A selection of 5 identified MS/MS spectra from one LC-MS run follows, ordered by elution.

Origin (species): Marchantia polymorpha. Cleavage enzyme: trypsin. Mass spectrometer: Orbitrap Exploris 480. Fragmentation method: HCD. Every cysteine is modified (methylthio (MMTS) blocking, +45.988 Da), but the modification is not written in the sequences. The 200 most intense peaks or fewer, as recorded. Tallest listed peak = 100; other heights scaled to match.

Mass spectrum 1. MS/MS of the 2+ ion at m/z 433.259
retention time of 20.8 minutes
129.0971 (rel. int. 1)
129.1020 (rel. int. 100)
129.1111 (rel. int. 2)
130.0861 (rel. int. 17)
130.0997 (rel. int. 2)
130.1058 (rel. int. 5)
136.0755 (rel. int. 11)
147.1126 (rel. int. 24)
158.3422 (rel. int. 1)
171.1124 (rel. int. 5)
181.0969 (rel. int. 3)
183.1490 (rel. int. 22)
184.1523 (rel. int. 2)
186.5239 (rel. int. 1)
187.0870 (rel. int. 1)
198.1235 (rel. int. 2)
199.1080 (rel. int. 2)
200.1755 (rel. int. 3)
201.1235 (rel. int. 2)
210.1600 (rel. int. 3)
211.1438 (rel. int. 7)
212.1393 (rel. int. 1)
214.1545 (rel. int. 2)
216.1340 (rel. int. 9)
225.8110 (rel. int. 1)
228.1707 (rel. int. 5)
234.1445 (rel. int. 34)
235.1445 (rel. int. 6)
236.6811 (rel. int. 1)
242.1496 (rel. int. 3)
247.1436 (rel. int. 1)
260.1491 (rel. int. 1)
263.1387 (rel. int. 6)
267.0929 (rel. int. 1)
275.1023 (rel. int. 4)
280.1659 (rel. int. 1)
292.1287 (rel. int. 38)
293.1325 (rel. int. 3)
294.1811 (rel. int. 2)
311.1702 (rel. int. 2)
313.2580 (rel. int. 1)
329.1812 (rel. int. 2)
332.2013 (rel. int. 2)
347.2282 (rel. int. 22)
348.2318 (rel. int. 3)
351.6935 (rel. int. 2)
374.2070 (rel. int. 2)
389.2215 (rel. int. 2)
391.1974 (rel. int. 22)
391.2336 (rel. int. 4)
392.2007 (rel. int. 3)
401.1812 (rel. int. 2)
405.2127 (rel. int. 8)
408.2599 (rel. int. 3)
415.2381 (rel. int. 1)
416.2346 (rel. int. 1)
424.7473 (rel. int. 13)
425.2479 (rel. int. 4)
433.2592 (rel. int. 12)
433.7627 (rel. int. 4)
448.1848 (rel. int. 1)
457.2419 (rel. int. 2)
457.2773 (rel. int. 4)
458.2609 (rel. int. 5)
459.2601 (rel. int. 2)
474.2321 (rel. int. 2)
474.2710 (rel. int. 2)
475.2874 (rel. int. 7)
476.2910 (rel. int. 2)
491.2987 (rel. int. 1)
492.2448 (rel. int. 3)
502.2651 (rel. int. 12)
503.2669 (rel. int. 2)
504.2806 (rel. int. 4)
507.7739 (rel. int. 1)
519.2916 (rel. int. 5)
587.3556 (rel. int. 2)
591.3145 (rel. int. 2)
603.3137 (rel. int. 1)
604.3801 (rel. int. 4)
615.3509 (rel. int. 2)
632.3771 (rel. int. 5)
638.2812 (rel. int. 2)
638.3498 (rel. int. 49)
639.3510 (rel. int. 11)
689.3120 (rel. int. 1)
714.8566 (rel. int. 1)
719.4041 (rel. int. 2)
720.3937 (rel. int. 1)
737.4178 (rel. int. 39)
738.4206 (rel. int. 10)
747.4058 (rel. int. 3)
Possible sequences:
  KVYQISK, probability 0.99
Modified residues: none | Monoisotopic mass: 864.5069 Da | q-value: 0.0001
Assigned peaks: y1-H2O 129.1020, y1-NH3 130.0861, imm. Y 136.0755, y1 147.1126, a2 200.1755, int. IS 201.1235, b2-H2O 210.1600, b2-NH3 211.1438, int. QI-CO 214.1545, y2-H2O 216.1340, b2 228.1707, y2 234.1445, int. VY-CO 235.1445, int. QI 242.1496, b4++ 260.1491, int. VY 263.1387, int. YQ 292.1287, int. YQ M+1 293.1325, int. QIS-H2O 311.1702, int. QIS 329.1812, y3 347.2282, y3 M+1 348.2318, b6-NH3++ 351.6935, b3-NH3 374.2070, int. VYQ 391.1974, b3 391.2336, int. VYQ M+1 392.2007, int. YQI 405.2127, p-NH3++ 424.7473, p-NH3++ M+1 425.2479, p++ 433.2592, p++ M+1 433.7627, y4-H2O 457.2773, y4-NH3 458.2609, y4-NH3 M+1 459.2601, y4 475.2874, y4 M+1 476.2910, a4 491.2987, int. YQIS 492.2448, b4-NH3 502.2651, b4-NH3 M+1 503.2669, int. VYQI 504.2806, b4 519.2916, a5 604.3801, b5-NH3 615.3509, b5 632.3771, y5 638.3498, y5 M+1 639.3510, b6 719.4041, y6-NH3 720.3937, y6 737.4178, y6 M+1 738.4206

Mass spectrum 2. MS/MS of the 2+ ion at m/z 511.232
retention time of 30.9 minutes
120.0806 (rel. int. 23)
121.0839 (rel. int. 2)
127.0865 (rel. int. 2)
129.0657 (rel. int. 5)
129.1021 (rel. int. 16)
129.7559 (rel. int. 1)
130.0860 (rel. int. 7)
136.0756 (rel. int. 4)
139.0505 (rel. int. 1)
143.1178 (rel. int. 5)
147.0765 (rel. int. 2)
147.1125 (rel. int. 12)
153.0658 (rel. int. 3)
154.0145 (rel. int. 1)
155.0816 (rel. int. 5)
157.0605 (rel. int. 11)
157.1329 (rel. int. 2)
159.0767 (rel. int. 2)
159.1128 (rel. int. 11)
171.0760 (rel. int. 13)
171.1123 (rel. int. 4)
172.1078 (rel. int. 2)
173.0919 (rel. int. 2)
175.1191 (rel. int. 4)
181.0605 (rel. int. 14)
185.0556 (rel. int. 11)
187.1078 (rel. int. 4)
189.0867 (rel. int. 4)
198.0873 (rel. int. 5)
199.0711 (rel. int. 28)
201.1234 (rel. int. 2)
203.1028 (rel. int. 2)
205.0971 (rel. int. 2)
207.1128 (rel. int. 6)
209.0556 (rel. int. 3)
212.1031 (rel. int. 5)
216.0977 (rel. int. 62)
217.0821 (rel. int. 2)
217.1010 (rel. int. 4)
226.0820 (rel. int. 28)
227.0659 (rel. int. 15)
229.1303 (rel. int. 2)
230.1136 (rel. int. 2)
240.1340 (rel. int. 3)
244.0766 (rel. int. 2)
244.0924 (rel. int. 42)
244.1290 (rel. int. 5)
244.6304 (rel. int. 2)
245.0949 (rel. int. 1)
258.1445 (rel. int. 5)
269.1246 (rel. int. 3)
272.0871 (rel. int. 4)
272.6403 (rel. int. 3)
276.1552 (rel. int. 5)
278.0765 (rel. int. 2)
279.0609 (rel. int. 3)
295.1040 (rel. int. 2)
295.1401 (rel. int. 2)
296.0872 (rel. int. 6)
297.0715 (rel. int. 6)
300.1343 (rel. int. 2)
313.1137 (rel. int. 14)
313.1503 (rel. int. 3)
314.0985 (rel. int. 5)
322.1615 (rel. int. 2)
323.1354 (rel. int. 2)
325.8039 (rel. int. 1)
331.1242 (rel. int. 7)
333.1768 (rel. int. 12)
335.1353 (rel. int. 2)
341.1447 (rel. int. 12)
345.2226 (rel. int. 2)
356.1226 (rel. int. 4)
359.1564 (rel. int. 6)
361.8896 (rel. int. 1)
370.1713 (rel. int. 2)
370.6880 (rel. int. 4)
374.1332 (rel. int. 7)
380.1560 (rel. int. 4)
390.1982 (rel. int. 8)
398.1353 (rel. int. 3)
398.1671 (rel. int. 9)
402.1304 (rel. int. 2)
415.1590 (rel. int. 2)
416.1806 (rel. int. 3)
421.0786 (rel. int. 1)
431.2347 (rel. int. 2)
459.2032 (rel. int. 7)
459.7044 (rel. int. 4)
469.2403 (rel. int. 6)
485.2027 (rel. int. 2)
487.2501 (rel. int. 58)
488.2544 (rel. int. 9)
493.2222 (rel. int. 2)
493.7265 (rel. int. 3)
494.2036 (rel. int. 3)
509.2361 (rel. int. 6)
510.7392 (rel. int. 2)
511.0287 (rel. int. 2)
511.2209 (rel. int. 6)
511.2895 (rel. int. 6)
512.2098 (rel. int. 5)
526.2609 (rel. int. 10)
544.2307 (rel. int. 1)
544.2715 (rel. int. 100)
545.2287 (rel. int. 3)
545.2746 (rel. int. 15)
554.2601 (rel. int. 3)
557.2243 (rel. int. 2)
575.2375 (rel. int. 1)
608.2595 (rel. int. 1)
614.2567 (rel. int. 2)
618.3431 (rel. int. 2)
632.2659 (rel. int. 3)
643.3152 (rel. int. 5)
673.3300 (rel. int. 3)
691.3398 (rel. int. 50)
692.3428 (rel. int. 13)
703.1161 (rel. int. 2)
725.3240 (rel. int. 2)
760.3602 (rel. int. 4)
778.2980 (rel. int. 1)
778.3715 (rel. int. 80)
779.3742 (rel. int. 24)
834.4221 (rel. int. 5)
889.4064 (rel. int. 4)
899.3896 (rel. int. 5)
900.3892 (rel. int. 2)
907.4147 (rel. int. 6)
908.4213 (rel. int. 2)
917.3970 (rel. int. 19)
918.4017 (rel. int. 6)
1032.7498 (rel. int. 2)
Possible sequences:
  NESFGPGGEK, probability 0.99
Modified residues: none | Monoisotopic mass: 1020.4512 Da | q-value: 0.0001
Assigned peaks: imm. F 120.0806, imm. F M+1 121.0839, int. GP-CO 127.0865, y1-H2O 129.1021, y1-NH3 130.0860, y1 147.1125, int. GP 155.0816, int. ES-CO 189.0867, int. ES-H2O 199.0711, int. FG 205.0971, int. GPG 212.1031, a2 216.0977, int. ES 217.0821, a2 M+1 217.1010, b2-H2O 226.0820, b2-NH3 227.0659, b2 244.0924, y5++ 244.1290, y5++ M+1 244.6304, b2 M+1 245.0949, y2-H2O 258.1445, int. GPGG 269.1246, y6++ 272.6403, y2 276.1552, b3-H2O 313.1137, b3-NH3 314.0985, b3 331.1242, y3 333.1768, int. PGGE 341.1447, y4 390.1982, y5-H2O 469.2403, y5 487.2501, y5 M+1 488.2544, y6-H2O 526.2609, y6 544.2715, y6 M+1 545.2746, b6-H2O 614.2567, b6 632.2659, y7-H2O 673.3300, y7 691.3398, y7 M+1 692.3428, y8-H2O 760.3602, y8 778.3715, y8 M+1 779.3742, y9-H2O 889.4064, y9 907.4147, y9 M+1 908.4213

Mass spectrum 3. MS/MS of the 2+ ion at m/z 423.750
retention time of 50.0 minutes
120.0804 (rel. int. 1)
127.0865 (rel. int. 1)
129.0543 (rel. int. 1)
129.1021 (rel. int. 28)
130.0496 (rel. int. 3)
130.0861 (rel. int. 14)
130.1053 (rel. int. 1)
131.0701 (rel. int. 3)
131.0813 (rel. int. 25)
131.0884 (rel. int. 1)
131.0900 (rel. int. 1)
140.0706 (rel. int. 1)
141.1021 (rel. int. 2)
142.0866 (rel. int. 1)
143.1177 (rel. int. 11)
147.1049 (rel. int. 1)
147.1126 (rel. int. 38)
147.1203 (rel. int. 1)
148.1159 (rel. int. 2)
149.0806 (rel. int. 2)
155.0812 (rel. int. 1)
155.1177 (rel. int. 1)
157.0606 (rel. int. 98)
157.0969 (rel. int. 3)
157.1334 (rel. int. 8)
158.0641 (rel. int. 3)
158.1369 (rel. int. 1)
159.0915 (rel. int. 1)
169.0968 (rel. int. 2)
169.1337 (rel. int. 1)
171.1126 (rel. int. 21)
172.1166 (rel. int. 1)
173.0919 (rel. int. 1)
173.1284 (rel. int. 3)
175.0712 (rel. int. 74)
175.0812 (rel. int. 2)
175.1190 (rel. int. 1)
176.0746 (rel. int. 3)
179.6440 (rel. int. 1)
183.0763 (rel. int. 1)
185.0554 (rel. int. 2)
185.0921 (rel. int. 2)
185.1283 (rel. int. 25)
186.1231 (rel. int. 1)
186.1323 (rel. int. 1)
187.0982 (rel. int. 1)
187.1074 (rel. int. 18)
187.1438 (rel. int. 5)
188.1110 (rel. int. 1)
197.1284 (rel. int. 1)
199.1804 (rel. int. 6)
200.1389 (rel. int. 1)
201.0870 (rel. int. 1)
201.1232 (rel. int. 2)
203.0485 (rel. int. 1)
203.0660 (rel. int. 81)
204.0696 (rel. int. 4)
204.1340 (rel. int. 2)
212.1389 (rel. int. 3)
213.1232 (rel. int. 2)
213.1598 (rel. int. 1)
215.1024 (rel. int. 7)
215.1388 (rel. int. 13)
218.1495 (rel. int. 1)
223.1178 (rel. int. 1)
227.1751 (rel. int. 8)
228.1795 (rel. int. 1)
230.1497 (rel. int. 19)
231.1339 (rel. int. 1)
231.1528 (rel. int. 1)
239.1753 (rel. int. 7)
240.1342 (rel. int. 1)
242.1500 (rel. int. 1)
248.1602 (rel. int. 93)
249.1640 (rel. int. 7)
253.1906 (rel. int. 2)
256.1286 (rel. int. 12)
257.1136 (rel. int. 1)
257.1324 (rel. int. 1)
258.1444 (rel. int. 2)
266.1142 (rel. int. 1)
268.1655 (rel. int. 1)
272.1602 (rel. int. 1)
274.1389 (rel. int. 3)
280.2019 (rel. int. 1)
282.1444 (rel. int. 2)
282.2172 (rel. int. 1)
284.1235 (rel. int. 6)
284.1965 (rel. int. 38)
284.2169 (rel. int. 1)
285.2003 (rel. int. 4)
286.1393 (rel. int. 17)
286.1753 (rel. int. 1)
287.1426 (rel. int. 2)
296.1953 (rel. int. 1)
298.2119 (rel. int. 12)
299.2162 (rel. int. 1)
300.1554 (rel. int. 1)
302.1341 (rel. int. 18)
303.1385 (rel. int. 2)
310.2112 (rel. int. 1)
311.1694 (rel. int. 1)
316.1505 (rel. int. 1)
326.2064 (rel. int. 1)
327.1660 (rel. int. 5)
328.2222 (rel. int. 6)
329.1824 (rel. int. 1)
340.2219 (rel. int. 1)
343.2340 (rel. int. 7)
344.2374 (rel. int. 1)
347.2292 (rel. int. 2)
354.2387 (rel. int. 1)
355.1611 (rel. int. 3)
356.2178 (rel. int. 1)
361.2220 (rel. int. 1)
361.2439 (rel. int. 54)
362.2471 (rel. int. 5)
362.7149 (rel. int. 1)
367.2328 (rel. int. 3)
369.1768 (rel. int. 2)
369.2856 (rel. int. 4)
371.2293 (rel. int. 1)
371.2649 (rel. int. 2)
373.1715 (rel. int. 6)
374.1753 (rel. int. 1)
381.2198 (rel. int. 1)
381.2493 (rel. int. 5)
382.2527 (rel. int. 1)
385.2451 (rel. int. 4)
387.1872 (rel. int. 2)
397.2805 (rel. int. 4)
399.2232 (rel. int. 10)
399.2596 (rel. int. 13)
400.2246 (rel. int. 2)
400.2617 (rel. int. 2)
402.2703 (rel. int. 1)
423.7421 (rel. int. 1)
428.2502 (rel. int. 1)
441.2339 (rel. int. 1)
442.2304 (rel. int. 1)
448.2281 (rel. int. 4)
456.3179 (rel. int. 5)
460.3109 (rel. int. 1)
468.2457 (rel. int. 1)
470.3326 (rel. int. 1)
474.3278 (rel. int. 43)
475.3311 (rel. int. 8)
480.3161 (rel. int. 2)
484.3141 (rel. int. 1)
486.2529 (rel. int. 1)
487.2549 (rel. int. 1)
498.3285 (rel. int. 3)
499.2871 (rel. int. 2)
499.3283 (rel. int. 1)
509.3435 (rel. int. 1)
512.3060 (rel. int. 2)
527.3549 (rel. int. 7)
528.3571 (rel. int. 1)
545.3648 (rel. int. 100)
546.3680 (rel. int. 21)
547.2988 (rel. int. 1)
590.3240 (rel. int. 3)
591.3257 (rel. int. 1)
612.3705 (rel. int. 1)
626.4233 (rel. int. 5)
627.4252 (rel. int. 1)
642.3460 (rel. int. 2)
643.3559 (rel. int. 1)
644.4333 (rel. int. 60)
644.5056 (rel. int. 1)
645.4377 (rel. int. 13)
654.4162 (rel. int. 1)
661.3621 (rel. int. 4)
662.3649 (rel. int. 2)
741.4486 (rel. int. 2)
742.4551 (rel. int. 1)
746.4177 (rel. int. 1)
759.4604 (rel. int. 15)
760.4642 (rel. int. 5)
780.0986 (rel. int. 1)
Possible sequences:
  SDVALLTK, probability 0.99
Modified residues: none | Monoisotopic mass: 845.4858 Da | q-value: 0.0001
Assigned peaks: y1-H2O 129.1021, y1-NH3 130.0861, y1-H2O M+1 130.1053, int. VA-CO 143.1177, y1 147.1126, y1 M+1 148.1159, int. AL-CO 157.1334, int. AL-CO M+1 158.1369, int. VA 171.1126, int. VA M+1 172.1166, a2 175.0712, a2 M+1 176.0746, b2-H2O 185.0554, int. AL 185.1283, int. AL M+1 186.1323, int. DV-CO 187.1074, int. LT-CO 187.1438, int. DV-CO M+1 188.1110, int. LT-H2O 197.1284, int. LL-CO 199.1804, b2 203.0660, b2 M+1 204.0696, int. DV 215.1024, int. LT 215.1388, int. LL 227.1751, int. LL M+1 228.1795, y2-H2O 230.1497, y2-NH3 231.1339, y2-H2O M+1 231.1528, y2 248.1602, y2 M+1 249.1640, a3 274.1389, b3-H2O 284.1235, int. VAL 284.1965, int. VAL M+1 285.2003, int. DVA 286.1393, int. DVA M+1 287.1426, int. ALL 298.2119, int. ALL M+1 299.2162, b3 302.1341, b3 M+1 303.1385, int. LLT-H2O 310.2112, int. LLT 328.2222, y3-H2O 343.2340, y3-H2O M+1 344.2374, b4-H2O 355.1611, y3 361.2439, y3 M+1 362.2471, y7-H2O++ 371.2293, b4 373.1715, b4 M+1 374.1753, int. VALL 397.2805, int. DVAL 399.2232, int. ALLT 399.2596, int. DVAL M+1 400.2246, int. ALLT M+1 400.2617, y4-H2O 456.3179, b5-H2O 468.2457, y4 474.3278, y4 M+1 475.3311, b5 486.2529, b5 M+1 487.2549, y5-H2O 527.3549, y5-H2O M+1 528.3571, y5 545.3648, y5 M+1 546.3680, y6-H2O 626.4233, y6-H2O M+1 627.4252, y6 644.4333, y6 M+1 645.4377, y7-H2O 741.4486, y7-H2O M+1 742.4551, y7 759.4604, y7 M+1 760.4642

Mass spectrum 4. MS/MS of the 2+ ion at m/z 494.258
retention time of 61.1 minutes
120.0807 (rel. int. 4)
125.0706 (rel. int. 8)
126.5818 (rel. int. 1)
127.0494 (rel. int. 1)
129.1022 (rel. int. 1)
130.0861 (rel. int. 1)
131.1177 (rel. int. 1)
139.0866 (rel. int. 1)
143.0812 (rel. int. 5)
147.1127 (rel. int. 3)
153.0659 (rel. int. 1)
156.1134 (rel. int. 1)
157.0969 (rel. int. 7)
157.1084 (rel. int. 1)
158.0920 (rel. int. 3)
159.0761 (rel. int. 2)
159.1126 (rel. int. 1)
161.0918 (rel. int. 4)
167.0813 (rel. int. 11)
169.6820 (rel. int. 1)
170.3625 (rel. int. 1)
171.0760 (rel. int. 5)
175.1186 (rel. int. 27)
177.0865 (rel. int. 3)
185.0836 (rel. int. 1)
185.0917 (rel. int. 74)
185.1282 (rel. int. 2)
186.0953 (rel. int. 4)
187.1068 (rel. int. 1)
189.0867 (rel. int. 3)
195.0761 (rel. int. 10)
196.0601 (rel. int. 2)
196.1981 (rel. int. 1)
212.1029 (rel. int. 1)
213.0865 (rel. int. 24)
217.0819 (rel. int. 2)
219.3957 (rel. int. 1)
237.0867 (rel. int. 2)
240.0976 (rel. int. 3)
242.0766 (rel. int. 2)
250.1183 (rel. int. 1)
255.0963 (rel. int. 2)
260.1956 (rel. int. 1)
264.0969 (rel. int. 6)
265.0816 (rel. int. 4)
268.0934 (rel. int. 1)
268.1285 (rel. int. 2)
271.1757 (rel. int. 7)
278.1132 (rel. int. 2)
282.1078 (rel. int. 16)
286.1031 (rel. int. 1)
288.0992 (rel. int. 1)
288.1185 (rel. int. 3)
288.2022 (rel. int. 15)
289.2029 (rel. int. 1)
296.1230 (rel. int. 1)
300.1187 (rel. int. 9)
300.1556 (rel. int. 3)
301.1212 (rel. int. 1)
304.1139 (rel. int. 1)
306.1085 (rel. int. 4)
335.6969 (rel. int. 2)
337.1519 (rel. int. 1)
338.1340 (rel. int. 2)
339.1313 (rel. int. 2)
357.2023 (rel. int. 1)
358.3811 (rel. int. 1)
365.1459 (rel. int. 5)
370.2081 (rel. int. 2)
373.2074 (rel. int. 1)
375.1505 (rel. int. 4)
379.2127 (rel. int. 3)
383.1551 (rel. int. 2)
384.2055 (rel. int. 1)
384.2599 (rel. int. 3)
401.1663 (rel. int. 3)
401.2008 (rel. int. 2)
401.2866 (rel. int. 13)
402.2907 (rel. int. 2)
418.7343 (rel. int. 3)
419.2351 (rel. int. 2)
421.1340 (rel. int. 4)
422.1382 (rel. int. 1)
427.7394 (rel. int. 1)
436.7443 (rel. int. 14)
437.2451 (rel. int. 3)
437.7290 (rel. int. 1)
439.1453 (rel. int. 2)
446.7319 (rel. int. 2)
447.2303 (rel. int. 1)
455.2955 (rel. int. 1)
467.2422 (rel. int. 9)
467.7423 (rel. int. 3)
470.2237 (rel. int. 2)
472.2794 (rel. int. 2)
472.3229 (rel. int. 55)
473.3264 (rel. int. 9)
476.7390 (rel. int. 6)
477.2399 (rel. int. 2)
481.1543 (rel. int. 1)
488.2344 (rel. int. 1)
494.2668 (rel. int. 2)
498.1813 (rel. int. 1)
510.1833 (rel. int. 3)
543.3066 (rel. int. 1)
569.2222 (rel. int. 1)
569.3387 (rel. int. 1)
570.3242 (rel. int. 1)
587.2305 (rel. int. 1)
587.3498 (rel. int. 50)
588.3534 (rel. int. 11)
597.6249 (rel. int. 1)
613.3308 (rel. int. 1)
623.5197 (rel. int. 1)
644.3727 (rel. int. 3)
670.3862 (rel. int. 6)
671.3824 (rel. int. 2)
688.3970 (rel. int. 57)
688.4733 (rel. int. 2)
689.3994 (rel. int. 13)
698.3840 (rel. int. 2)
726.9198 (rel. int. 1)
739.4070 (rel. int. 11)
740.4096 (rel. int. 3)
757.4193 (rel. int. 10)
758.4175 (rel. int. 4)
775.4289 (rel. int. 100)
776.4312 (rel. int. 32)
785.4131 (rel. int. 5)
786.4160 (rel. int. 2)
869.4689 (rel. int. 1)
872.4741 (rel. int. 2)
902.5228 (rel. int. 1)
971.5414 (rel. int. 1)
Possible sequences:
  DPSTDALLR, probability 0.99
Modified residues: none | Monoisotopic mass: 986.5033 Da | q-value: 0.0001
Assigned peaks: y1-H2O 157.1084, y1-NH3 158.0920, int. ST-CO 161.0918, int. ST-H2O 171.0760, y1 175.1186, a2 185.0917, int. AL 185.1282, a2 M+1 186.0953, int. ST 189.0867, b2-H2O 195.0761, b2 213.0865, int. TD 217.0819, y2-NH3 271.1757, b3-H2O 282.1078, int. STD-H2O 286.1031, int. TDA 288.1185, y2 288.2022, y2 M+1 289.2029, b3 300.1187, int. DAL 300.1556, b3 M+1 301.1212, int. STD 304.1139, y6-H2O++ 335.6969, int. STDA 375.1505, y7-H2O++ 379.2127, b4-H2O 383.1551, y3-NH3 384.2599, b4 401.1663, int. TDAL 401.2008, y3 401.2866, y3 M+1 402.2907, y8-H2O++ 427.7394, y8++ 436.7443, y8++ M+1 437.2451, y4-NH3 455.2955, y4 472.3229, y4 M+1 473.3264, b5-H2O 498.1813, b6-H2O 569.2222, y5-H2O 569.3387, y5-NH3 570.3242, b6 587.2305, y5 587.3498, y5 M+1 588.3534, y6-H2O 670.3862, y6 688.3970, y6 M+1 689.3994, y7-H2O 757.4193, y7-H2O M+1 758.4175, y7 775.4289, y7 M+1 776.4312, y8 872.4741

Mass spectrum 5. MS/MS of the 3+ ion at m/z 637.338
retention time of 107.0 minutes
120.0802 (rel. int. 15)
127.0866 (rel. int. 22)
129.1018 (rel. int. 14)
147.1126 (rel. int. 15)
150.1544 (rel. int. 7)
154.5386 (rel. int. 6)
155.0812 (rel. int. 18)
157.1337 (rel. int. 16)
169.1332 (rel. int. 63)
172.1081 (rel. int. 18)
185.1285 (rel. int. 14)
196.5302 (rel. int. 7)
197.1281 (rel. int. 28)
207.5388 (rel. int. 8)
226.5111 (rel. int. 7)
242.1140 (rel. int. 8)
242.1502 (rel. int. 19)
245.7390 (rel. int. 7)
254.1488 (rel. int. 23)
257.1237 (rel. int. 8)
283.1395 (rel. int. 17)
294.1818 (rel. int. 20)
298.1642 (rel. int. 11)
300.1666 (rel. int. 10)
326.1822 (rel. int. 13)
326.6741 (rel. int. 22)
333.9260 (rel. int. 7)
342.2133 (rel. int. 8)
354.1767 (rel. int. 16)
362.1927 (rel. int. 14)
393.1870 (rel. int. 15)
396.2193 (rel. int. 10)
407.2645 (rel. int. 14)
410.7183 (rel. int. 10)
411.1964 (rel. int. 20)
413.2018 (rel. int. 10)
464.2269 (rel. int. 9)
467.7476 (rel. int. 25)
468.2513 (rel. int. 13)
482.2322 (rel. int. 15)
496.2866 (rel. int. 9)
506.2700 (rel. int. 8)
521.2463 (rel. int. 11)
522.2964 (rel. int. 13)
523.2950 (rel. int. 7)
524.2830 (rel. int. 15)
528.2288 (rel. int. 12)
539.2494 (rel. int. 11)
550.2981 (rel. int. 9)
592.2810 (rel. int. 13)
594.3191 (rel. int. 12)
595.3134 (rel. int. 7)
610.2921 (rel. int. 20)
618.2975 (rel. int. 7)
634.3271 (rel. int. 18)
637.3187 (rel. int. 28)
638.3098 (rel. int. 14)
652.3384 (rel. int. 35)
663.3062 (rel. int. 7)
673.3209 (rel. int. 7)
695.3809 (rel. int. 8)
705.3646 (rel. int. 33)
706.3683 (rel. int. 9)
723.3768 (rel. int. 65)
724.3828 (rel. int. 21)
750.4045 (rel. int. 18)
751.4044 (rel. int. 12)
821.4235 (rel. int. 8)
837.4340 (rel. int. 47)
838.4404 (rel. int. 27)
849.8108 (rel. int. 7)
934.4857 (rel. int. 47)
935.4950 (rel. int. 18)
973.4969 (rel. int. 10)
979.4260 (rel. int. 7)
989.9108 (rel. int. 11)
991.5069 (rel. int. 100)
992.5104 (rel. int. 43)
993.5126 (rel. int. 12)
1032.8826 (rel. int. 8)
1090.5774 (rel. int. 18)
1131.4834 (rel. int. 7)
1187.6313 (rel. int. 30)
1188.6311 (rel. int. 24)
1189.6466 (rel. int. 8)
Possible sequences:
  IAGAGPGAGAPVGPSLDDLFK, probability 0.99
Modified residues: none | Monoisotopic mass: 1908.9945 Da | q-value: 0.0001
Assigned peaks: imm. F 120.0802, int. GP-CO 127.0866, y1-H2O 129.1018, y1 147.1126, int. GP 155.0812, a2 157.1337, int. PV-CO 169.1332, b2 185.1285, int. PV 197.1281, int. GPS 242.1140, b3 242.1502, int. PVG 254.1488, int. AGAG 257.1237, int. GAGP 283.1395, y2 294.1818, int. PGAGA 354.1767, y3 407.2645, int. PSLD 413.2018, y8++ 467.7476, y8++ M+1 468.2513, a7 496.2866, b7-H2O 506.2700, y4 522.2964, y4 M+1 523.2950, b7 524.2830, int. PSLDD 528.2288, y11++ 594.3191, b8 595.3134, b9-H2O 634.3271, b9 652.3384, a10 695.3809, b10-H2O 705.3646, b10-H2O M+1 706.3683, b10 723.3768, b10 M+1 724.3828, y6 750.4045, y6 M+1 751.4044, y7 837.4340, y7 M+1 838.4404, y8 934.4857, y8 M+1 935.4950, y9-H2O 973.4969, y9 991.5069, y9 M+1 992.5104, y9 M+2 993.5126, y10 1090.5774, y11 1187.6313, y11 M+1 1188.6311